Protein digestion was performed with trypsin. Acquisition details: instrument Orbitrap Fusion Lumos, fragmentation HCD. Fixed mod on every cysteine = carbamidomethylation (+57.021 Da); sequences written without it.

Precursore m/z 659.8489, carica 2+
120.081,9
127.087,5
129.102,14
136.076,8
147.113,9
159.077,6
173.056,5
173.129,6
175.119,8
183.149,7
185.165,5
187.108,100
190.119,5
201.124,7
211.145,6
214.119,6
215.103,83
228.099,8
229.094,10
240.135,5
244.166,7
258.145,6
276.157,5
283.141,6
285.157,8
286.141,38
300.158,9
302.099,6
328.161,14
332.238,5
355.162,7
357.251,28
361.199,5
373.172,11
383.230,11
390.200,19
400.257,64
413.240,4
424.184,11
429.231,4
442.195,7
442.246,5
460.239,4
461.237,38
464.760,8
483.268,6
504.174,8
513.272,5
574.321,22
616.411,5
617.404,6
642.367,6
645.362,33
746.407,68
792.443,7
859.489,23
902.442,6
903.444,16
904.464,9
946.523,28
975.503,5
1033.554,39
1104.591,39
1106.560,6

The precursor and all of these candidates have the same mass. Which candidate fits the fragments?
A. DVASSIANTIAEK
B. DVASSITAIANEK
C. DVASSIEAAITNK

Best fit: B

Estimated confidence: 99%
Peak labels:
187.108 → a(2)
215.103 → b(2)
746.407 → y(7)
1104.591 → y(11)
1033.554 → y(10)
461.237 → y(4)
286.141 → b(3)
645.362 → y(6)
946.523 → y(9)
859.489 → y(8)
574.321 → y(5)
390.200 → y(3)
129.102 → y(1)-H2O
373.172 → b(4)
147.113 → y(1)
464.760 → y(9)-H2O++
355.162 → b(4)-H2O
442.195 → b(5)-H2O
201.124 → SI internal
159.077 → AS internal
173.129 → SI-CO internal
258.145 → a(3)
276.157 → y(2)